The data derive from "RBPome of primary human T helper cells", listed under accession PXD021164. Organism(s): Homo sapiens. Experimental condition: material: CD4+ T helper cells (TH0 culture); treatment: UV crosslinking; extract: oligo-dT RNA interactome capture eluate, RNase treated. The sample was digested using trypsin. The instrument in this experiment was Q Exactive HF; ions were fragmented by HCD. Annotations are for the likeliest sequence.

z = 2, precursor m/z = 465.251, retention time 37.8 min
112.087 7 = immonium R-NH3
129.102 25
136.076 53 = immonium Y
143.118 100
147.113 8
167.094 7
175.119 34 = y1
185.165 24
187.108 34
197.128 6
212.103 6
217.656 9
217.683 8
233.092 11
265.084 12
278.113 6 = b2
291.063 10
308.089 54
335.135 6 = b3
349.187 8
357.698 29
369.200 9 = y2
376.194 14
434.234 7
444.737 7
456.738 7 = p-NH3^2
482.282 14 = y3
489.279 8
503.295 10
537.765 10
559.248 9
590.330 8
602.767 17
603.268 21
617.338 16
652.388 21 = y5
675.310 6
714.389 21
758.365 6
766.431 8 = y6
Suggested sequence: YNGLIH(cam)R - 0.90
PTMs: carbamidomethylation on H6
Elemental formula: C41H64N14O11
Calculated monoisotopic mass: 928.4879 Da
Share of listed intensity explained: 24%
Taxon: Homo sapiens
Observed mass: 928.487 Da
Residues the ladder does not order: none